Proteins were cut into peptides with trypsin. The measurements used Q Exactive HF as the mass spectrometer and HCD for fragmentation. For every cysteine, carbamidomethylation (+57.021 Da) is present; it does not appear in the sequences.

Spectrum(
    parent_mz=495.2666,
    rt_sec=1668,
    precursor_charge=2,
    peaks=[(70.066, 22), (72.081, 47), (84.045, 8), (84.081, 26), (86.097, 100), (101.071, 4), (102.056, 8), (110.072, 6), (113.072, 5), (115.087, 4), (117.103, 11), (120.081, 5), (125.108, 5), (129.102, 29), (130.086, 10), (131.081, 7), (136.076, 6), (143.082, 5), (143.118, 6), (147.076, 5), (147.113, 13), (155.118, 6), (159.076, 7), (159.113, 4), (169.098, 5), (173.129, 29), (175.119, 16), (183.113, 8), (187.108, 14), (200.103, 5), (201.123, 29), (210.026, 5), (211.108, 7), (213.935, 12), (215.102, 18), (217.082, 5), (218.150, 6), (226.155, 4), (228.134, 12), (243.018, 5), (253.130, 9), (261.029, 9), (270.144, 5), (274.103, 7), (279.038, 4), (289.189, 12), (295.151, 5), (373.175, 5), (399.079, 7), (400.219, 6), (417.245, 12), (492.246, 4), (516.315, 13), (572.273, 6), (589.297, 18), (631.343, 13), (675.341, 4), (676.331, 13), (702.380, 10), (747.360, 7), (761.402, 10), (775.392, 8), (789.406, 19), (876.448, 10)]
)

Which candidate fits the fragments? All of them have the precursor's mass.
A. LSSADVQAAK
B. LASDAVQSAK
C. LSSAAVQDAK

A. The counts of b and y ions that match are 10 for A, 3 for B and 7 for C.

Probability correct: 99%
Peak identities:
y1 147.113
y2 218.150
y3 289.189
y4 417.245
y5 516.315
y6 631.343
y7 702.380
y8 789.406
y9 876.448
b2 201.123
y1-H2O 129.102
y1-NH3 130.086
y4-NH3 400.219
b2-H2O 183.113
b3-H2O 270.144
a2 173.129
int AA-CO 115.087
int SA-CO 131.081
int AA 143.082
int SA 159.076
int DV-CO 187.108
int QA 200.103
int DV 215.102
int VQ 228.134
int SAD 274.103
int SADV 373.175
immonium V 72.081
immonium Q-NH3 84.045
immonium K-NH3 84.081
immonium L/I 86.097
immonium Q 101.071